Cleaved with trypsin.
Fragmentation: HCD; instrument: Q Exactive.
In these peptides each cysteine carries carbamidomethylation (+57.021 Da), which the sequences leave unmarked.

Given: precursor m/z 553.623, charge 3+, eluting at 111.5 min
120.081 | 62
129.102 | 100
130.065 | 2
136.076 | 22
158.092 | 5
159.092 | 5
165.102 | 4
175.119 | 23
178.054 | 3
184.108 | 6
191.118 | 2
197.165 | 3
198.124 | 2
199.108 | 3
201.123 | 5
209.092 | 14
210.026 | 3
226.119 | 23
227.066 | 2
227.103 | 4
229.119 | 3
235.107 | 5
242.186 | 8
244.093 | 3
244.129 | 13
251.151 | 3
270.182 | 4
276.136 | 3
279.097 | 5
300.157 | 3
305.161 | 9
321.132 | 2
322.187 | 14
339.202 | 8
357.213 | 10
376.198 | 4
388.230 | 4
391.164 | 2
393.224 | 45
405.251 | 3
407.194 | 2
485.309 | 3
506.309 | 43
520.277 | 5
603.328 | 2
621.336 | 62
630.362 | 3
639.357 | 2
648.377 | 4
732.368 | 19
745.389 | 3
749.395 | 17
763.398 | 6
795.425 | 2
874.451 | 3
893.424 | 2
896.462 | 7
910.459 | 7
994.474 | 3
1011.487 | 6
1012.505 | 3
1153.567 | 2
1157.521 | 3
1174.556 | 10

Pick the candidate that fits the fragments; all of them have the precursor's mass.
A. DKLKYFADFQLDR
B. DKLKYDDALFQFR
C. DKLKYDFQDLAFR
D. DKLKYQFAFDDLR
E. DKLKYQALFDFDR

C, peptide DKLKYDFQDLAFR. How many b and y ions does each candidate match? 8 for A, 10 for B, 15 for C, 7 for D and 7 for E.

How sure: confident, 99%
Matched peaks: 175.12 y1 | 322.19 y2 | 393.22 y3 | 506.31 y4 | 621.34 y5 | 749.40 y6 | 896.46 y7 | 1011.49 y8 | 1174.56 y9 | 244.13 b2 | 357.21 b3 | 485.31 b4 | 648.38 b5 | 763.40 b6 | 910.46 b7 | 158.09 y1-NH3 | 305.16 y2-NH3 | 376.20 y3-NH3 | 603.33 y5-H2O | 732.37 y6-NH3 | 1157.52 y9-NH3 | 226.12 b2-H2O | 227.10 b2-NH3 | 339.20 b3-H2O | 630.36 b5-H2O | 745.39 b6-H2O | 201.12 int. DL-CO | 229.12 int. DL | 242.19 int. KL | 244.09 int. QD | 276.14 int. FQ | 279.10 int. YD | 300.16 int. DLA | 391.16 int. DFQ | 405.25 int. LKY | 407.19 int. KYD | 520.28 int. LKYD | 120.08 Imm-F | 136.08 Imm-Y